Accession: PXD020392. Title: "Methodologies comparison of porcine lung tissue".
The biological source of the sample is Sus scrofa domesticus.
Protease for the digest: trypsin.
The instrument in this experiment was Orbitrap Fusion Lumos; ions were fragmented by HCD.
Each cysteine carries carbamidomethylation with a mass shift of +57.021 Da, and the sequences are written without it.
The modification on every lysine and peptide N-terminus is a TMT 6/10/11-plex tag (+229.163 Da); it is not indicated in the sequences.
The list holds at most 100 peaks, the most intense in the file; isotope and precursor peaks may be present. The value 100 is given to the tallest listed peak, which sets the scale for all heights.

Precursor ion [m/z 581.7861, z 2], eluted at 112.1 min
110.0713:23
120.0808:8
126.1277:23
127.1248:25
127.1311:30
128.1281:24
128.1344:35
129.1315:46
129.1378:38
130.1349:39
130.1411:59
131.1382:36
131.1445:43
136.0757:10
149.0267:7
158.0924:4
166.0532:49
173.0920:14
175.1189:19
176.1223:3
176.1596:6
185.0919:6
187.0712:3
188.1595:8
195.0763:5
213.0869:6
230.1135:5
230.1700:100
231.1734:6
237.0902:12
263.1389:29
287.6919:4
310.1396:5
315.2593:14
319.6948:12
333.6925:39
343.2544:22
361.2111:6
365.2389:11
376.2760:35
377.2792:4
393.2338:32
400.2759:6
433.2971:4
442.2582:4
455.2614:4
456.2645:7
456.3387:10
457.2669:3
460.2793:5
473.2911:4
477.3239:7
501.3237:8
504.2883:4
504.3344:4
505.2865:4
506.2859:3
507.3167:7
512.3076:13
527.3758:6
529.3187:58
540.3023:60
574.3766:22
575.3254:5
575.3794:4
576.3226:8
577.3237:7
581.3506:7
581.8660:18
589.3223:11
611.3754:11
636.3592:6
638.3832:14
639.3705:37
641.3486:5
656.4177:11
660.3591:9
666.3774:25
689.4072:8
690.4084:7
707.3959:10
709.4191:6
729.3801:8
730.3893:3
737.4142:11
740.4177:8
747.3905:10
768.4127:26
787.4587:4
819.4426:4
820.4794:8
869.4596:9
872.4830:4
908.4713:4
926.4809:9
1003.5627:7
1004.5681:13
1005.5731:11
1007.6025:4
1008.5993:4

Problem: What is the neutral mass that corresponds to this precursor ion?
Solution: 1161.558 Da = 2 × (m/z − 1.00728).

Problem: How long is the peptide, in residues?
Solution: 8 residues long.

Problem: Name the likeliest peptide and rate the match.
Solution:
1. YFVETGAM[Oxidation]	99%

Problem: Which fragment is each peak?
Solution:
- y1, 166.0532
- y2, 237.0902
- b1, 393.2338
- b2, 540.3023
- b3, 639.3705
- b4, 768.4127
- b5, 869.4596
- b6, 926.4809
- y2-CH4SO, 173.0920
- y3-CH4SO, 230.1135
- b6-H2O, 908.4713
- a1, 365.2389
- a2, 512.3076
- a3, 611.3754
- a4, 740.4177
- imm F, 120.0808
- imm Y, 136.0757
- tag ion, 230.1700
- reporter ion, 126.1277
- reporter ion, 127.1248
- reporter ion, 127.1311
- reporter ion, 128.1281
- reporter ion, 128.1344
- reporter ion, 129.1315
- reporter ion, 129.1378
- reporter ion, 130.1349
- reporter ion, 130.1411
- reporter ion, 131.1382
- reporter ion, 131.1445
- tag ion iso1, 231.1734